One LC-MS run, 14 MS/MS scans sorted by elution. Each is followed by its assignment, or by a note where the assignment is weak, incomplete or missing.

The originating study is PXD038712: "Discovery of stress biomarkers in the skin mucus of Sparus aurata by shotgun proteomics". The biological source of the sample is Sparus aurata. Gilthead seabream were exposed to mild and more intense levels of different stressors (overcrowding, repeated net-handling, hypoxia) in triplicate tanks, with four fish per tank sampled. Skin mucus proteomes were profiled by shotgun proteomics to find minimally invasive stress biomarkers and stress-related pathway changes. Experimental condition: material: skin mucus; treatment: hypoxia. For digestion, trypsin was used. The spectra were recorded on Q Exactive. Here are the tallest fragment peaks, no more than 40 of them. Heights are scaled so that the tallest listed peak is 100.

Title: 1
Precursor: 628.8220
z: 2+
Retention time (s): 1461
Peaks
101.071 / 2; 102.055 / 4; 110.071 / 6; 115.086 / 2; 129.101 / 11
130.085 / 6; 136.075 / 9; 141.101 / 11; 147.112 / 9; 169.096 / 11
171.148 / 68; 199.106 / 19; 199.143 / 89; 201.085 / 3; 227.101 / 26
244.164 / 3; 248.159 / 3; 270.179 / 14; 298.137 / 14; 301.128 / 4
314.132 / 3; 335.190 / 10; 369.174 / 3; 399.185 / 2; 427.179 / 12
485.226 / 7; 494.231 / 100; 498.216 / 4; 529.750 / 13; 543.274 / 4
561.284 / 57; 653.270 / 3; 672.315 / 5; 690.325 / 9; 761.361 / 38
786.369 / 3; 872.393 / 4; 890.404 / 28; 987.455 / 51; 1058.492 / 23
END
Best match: VVAPEAEPESTK
Reliability: 99%
Fragment matches: 494.231 (y9 2+), 199.143 (b2), 171.148 (a2), 561.284 (y5), 987.455 (y9), 761.361 (y7), 890.404 (y8), 227.101 (internal PE), 1058.492 (y10), 199.106 (internal PE-CO), 298.137 (internal APE), 270.179 (b3), 529.750 (y10 2+), 427.179 (internal PEAE), 129.101 (y1-H2O), 169.096 (internal AP), 141.101 (internal AP-CO), 335.190 (y3), 147.112 (y1), 690.325 (y6), 485.226 (y9-H2O 2+), 130.085 (y1-NH3), 672.315 (y6-H2O), 102.055 (imm E), 872.393 (y8-H2O), 543.274 (y5-H2O), 369.174 (internal APEA), 201.085 (internal EA), 248.159 (y2), 314.132 (internal PES), 653.270 (internal PEAEPE)

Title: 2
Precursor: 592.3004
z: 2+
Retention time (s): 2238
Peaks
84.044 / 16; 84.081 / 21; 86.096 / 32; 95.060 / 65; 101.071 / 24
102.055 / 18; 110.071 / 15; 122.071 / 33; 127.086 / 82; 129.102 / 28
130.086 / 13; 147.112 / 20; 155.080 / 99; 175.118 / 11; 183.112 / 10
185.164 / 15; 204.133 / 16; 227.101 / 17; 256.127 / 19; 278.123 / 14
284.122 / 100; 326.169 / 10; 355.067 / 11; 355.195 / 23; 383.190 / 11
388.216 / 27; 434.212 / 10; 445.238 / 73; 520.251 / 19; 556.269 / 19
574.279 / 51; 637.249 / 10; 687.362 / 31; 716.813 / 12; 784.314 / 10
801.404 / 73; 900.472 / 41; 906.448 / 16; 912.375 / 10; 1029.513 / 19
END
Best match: GPEVNIEGPSGK
Reliability: 99%
Fragment matches: 284.122 (b3), 155.080 (b2), 127.086 (a2), 445.238 (y5), 801.404 (y8), 574.279 (y6), 900.472 (y9), 86.096 (imm L/I), 687.362 (y7), 129.102 (y1-H2O), 388.216 (y4), 355.195 (a4), 84.081 (imm K-NH3), 147.112 (y1), 1029.513 (y10), 256.127 (a3), 556.269 (y6-H2O), 102.055 (imm E), 227.101 (internal PE), 204.133 (y2), 84.044 (imm E-H2O), 130.086 (y1-NH3), 383.190 (b4), 326.169 (internal PEV)

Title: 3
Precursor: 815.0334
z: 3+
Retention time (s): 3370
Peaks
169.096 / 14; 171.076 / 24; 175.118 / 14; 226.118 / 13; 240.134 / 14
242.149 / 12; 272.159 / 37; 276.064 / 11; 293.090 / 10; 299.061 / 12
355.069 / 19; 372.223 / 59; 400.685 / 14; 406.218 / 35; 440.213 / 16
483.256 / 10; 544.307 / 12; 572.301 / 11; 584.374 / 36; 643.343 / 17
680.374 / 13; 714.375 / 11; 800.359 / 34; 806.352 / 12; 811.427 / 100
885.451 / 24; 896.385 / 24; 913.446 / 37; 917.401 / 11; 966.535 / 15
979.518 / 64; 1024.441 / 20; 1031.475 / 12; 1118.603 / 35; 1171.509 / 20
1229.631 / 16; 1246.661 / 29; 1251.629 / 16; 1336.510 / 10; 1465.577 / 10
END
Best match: LGLSC(cam)EEQGSC(cam)DQPAPAAAEPQK
Reliability: 90%
Fragment matches: 811.427 (y8), 979.518 (y10), 372.223 (y3), 406.218 (y8 2+), 643.343 (y6), 440.213 (internal PAAAE), 240.134 (internal APA), 917.401 (b8), 714.375 (y7), 572.301 (y5), 483.256 (y4-H2O), 1336.510 (b12)

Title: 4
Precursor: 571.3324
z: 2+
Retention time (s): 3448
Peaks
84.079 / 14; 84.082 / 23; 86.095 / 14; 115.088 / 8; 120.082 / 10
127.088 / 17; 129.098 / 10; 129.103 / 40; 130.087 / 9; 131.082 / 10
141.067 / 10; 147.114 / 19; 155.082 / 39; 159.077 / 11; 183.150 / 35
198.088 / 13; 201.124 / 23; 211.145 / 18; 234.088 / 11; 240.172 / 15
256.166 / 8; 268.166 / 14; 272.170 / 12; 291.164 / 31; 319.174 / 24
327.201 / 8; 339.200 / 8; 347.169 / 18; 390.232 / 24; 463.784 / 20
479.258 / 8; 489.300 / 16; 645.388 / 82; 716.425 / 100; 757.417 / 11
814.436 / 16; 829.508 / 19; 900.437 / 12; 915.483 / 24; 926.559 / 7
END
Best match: GTGPIAGVVVGSK
Reliability: 99%
Fragment matches: 716.425 (y8), 645.388 (y7), 291.164 (y3), 390.232 (y4), 463.784 (y10 2+), 829.508 (y9), 147.114 (y1), 489.300 (y5), 86.095 (imm L/I), 84.079 (imm K-NH3), 198.088 (b3-H2O), 159.077 (b2), 131.082 (a2), 141.067 (b2-H2O), 130.087 (y1-NH3), 479.258 (b6-H2O), 327.201 (internal AGVV), 339.200 (internal GPIA), 926.559 (y10)

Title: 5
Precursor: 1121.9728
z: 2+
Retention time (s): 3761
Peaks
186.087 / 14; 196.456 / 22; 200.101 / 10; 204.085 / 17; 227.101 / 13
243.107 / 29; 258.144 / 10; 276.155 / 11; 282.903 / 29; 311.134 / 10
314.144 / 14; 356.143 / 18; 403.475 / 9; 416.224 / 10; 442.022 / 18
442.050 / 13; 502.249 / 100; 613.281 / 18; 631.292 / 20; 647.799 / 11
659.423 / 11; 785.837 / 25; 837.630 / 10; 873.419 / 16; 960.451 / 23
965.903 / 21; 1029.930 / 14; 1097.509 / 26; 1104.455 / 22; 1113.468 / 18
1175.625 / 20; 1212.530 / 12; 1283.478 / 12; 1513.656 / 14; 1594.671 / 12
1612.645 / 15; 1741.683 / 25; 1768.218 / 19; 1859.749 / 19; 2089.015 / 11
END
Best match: GQGAATDEDWDHSLEEPEEK
Reliability: 99%
Fragment matches: 502.249 (y4), 243.107 (b3), 1097.509 (y9), 1741.683 (b16), 960.451 (y8), 631.292 (y5), 356.143 (internal EEP), 1113.468 (parent-NH3 2+), 613.281 (y5-H2O), 873.419 (y7), 1612.645 (b15), 1513.656 (y12), 186.087 (b2), 314.144 (b4), 227.101 (internal EP), 1283.478 (b12), 1212.530 (y10), 276.155 (y2), 200.101 (internal GAA), 258.144 (y2-H2O)

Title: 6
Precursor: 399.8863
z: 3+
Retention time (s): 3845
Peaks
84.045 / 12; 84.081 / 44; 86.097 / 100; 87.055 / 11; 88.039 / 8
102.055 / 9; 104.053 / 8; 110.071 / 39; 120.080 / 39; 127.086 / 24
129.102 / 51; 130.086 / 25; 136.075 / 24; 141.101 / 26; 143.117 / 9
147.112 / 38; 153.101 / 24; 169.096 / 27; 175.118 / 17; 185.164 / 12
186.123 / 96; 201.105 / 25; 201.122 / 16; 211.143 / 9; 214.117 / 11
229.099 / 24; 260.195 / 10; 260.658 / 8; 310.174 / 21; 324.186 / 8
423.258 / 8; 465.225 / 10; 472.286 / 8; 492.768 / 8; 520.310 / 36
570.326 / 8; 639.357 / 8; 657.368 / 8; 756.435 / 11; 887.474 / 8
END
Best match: NVPMVHPLYK
Reliability: 99%
Fragment matches: 86.097 (imm L/I), 186.123 (a2), 129.102 (y1-H2O), 84.081 (imm K-NH3), 110.071 (imm H), 147.112 (y1), 520.310 (y4), 130.086 (y1-NH3), 201.105 (internal PM-CO), 136.075 (imm Y), 229.099 (internal PM), 310.174 (y2), 214.117 (b2), 87.055 (a1), 756.435 (y6), 465.225 (internal PMVH), 211.143 (internal PL), 887.474 (y7), 657.368 (y5), 104.053 (imm M), 492.768 (y8 2+), 260.658 (y4 2+), 423.258 (y3)

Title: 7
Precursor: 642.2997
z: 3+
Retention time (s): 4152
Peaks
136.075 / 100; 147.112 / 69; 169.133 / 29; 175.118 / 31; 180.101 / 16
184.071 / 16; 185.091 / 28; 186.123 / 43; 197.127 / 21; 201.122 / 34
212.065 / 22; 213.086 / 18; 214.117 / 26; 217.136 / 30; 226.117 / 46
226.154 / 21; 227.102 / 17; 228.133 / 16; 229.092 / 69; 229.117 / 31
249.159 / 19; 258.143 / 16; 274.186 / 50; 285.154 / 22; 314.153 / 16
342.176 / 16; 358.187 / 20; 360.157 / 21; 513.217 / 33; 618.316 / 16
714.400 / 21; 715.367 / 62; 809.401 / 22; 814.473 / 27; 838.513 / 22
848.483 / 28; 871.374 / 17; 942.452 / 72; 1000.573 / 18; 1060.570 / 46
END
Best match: FHNNPQQSYSAEFEVK
Reliability: 60%
Fragment matches: 136.075 (imm Y), 147.112 (y1), 513.217 (b4), 809.401 (y7)

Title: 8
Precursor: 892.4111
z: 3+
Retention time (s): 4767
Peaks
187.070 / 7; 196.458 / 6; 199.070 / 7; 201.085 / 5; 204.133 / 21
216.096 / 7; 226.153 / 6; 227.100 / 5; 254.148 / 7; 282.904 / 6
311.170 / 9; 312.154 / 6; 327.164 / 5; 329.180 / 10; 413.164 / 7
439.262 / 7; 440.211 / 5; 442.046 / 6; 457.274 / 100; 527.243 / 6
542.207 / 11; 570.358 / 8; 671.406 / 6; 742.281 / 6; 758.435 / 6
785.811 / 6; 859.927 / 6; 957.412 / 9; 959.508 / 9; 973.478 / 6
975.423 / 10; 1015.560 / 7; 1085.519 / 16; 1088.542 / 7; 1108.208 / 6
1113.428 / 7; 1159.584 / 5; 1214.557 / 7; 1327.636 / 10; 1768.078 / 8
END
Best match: ESLQSEAETPEGEEAESNSTIPGVGK
Reliability: 90%
Fragment matches: 457.274 (y5), 204.133 (y2), 542.207 (internal PEGEE), 329.180 (internal SLQ), 975.423 (b9), 959.508 (y10), 311.170 (internal PGVG), 957.412 (b9-H2O), 570.358 (y6), 254.148 (internal PGV), 187.070 (internal EG), 216.096 (internal QS), 199.070 (b2-H2O), 413.164 (internal PEGE), 1088.542 (y11), 671.406 (y7), 758.435 (y8), 312.154 (b3-H2O), 527.243 (b5-H2O), 201.085 (internal EA), 440.211 (b4-H2O), 227.100 (internal PE), 1159.584 (y12)

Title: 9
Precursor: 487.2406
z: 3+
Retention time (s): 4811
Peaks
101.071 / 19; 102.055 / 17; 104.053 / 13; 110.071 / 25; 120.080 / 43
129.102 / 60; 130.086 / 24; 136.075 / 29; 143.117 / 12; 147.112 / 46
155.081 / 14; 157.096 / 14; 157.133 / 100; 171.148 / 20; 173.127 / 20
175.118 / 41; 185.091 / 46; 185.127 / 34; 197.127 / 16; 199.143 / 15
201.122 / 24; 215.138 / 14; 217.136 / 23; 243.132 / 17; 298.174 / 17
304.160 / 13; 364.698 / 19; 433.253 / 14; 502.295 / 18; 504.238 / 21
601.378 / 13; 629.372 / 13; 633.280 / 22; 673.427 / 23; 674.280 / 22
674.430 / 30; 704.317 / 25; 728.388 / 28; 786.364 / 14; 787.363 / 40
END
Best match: NSLEAQIAEAEER
Reliability: 90%
Fragment matches: 175.118 (y1), 704.317 (y6), 633.280 (y5), 504.238 (y4), 101.071 (imm Q), 102.055 (imm E), 304.160 (y2)
Likely also present: LRYPVTPELVDR, charge 3, m/z 486.61; its peaks: 433.253 (b3), 502.295 (y4), 629.372 (b5), 728.388 (y6)

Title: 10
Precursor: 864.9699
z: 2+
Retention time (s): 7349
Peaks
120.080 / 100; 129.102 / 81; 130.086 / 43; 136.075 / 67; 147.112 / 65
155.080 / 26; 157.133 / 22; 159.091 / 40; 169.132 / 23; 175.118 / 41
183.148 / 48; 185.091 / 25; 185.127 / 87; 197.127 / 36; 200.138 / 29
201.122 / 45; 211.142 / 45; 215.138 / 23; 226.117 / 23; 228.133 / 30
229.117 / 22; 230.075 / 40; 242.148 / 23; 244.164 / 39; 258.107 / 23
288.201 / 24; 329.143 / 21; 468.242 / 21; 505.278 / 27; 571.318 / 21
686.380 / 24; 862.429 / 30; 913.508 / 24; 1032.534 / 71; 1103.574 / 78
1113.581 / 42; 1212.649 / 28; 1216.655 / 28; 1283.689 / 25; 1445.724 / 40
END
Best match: GVFAAAVEAVQPDTVVR
Reliability: 90%
Fragment matches: 120.080 (imm F), 129.102 (a2), 1113.581 (y10), 175.118 (y1), 1212.649 (y11), 1283.689 (y12), 686.380 (y6), 913.508 (y8), 242.148 (internal AAV), 571.318 (y5-H2O)
Likely also present: LAVNNIAGIEEVNMIK, charge 2, m/z 864.47; its peaks: 147.112 (y1), 185.127 (b2), 505.278 (y4), 862.429 (y7), 1032.534 (y9), 1103.574 (y10), 1216.655 (y11)

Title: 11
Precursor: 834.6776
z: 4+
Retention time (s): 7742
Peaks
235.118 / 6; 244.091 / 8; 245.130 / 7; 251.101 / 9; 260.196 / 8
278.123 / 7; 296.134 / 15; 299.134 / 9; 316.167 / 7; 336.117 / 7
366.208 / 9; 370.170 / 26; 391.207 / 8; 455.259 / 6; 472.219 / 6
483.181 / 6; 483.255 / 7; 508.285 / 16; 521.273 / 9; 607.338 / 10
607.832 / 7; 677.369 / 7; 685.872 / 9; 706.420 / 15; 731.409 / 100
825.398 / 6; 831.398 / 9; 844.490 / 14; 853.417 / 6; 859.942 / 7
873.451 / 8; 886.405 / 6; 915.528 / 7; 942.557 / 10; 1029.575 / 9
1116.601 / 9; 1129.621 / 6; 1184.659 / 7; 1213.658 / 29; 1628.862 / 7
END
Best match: GHTLVVVPHLTESYGQDTSTPSNAIPLC(cam)TLK
Reliability: 90%
Fragment matches: 731.409 (y6), 1213.658 (y11), 370.170 (internal PSNA), 508.285 (b5), 296.134 (b3), 706.420 (b7), 844.490 (y7), 299.134 (internal PSN), 521.273 (y4), 1116.601 (y10), 685.872 (b13 2+), 1029.575 (y9), 366.208 (y6 2+), 251.101 (internal SY), 831.398 (b24 3+), 391.207 (b4-H2O), 260.196 (y2), 244.091 (internal QD), 483.255 (internal PSNAI), 278.123 (b3-H2O), 859.942 (b16 2+), 915.528 (y8), 235.118 (internal PH), 472.219 (internal PLC(cam)T)

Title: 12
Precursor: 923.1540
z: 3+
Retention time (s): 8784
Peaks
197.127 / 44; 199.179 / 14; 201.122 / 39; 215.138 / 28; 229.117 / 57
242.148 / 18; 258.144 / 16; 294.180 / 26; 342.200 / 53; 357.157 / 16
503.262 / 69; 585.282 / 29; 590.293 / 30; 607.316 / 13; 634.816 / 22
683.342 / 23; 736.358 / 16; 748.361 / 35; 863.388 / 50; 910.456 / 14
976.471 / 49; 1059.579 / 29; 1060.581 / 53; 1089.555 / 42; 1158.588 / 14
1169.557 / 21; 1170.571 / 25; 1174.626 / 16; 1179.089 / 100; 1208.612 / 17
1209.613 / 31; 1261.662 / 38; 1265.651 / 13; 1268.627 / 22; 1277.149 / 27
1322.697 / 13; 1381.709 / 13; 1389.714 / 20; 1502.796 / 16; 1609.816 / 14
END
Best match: LTPVPEEGREVLMQVLLDSASPMQK
Reliability: 90%
Fragment matches: 1179.089 (y21 2+), 503.262 (y4), 229.117 (internal EV), 342.200 (internal EVL), 863.388 (y8), 976.471 (y9), 197.127 (b2-H2O), 1089.555 (y10), 201.122 (internal EV-CO), 748.361 (y7), 590.293 (y5), 215.138 (b2), 1277.149 (y23 2+), 294.180 (b3-H2O), 1170.571 (y21-NH3 2+), 1268.627 (y23-NH3 2+), 258.144 (y2-NH3), 357.157 (internal PMQ)

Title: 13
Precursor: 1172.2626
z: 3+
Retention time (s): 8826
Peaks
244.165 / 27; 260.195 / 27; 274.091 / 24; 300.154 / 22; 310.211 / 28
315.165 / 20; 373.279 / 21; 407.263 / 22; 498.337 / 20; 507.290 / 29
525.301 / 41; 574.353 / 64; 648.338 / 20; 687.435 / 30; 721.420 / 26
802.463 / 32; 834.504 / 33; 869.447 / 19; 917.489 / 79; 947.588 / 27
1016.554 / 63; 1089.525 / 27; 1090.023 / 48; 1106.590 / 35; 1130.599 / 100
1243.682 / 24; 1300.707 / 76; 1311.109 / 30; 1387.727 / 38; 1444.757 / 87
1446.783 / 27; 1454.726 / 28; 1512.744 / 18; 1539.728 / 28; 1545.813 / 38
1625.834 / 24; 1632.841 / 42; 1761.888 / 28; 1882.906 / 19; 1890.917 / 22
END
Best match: EGKPLPVILC(cam)DTMGLEESTGSGLNVDDISNILK
Reliability: 99%
Fragment matches: 1130.599 (y10), 1444.757 (y14), 917.489 (y8), 1300.707 (y12), 574.353 (y5), 1016.554 (y9), 1632.841 (y16), 525.301 (b5), 1387.727 (y13), 1545.813 (y15), 834.504 (b8), 802.463 (y7), 687.435 (y6), 507.290 (b5-H2O), 310.211 (internal LPV), 1454.726 (b13), 1761.888 (y17), 947.588 (b9), 244.165 (y4 2+), 260.195 (y2), 721.420 (b7), 1243.682 (y11), 1890.917 (y18), 300.154 (internal GLE), 407.263 (internal PLPV), 373.279 (y3), 315.165 (b3), 1882.906 (b17)

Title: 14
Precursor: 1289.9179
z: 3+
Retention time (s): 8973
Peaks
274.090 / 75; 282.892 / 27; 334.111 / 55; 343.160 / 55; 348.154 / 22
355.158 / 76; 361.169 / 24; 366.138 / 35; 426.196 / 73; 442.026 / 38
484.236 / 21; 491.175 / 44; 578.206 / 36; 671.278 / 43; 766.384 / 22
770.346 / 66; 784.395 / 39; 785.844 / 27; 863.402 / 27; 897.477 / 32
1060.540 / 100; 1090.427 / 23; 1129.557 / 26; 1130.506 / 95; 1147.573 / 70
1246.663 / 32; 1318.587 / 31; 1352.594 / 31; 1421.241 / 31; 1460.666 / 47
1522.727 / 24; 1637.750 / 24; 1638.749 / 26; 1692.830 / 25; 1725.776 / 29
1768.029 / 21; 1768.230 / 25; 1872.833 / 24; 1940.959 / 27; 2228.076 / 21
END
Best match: EAFVLSHIYSPDYDSFTLDTYSWPQEAMNVQDV
Reliability: 90%
Fragment matches: 1060.540 (b9), 1130.506 (y10), 355.158 (internal PQE), 426.196 (internal PQEA), 1147.573 (b10), 343.160 (y3-H2O), 491.175 (internal PDYD), 671.278 (internal PQEAMN), 784.395 (b7), 578.206 (internal PDYDS), 897.477 (b8), 1638.749 (b14 iso1), 1129.557 (b10-H2O), 1522.727 (b13), 361.169 (y3), 1637.750 (b14), 766.384 (b7-H2O), 348.154 (b3)